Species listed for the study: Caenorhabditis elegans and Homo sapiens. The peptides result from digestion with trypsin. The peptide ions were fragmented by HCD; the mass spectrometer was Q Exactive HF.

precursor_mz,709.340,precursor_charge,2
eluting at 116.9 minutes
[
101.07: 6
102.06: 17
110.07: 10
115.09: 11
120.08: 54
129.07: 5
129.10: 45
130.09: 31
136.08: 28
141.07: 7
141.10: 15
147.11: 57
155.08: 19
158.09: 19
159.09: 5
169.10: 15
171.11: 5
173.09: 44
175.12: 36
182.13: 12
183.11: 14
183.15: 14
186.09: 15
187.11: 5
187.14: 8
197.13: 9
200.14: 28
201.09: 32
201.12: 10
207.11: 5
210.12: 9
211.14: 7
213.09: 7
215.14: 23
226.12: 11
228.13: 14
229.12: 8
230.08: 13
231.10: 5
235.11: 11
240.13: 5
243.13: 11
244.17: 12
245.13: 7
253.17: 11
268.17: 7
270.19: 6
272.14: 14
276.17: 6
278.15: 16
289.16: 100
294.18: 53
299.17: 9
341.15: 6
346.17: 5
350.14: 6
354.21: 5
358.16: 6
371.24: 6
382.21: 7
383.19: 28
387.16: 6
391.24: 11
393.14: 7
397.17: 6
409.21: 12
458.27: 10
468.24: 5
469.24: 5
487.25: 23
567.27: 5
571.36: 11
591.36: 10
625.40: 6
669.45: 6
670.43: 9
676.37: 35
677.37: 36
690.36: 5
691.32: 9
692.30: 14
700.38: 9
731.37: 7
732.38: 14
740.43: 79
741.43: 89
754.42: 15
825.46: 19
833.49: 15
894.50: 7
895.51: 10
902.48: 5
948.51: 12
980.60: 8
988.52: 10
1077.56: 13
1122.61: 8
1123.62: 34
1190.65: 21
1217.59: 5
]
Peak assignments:
m/z 102.06: Imm-E
m/z 129.10: y1-18
m/z 130.09: y1-17
m/z 136.08: Imm-Y
m/z 147.11: y1
m/z 173.09: a2
m/z 201.09: b2
m/z 278.15: y2
m/z 391.24: y3
m/z 591.36: y5
m/z 754.42: y6
m/z 825.46: y7
m/z 988.52: y8
m/z 1217.59: y10
Top candidate: AENDYAYSLLMK (prob. 0.99)
Elemental formula: C63H96N14O21S
Theoretical neutral mass: 1416.6595 Da
Share of listed intensity explained: 21%
Bond coverage: 8 of 11
Probable second peptide in the scan: IRELLDPGLDFK (2+), giving b2 270.19, y2 294.18, y3 409.21, b5 625.40, y6 676.37, b6 740.43, b8 894.50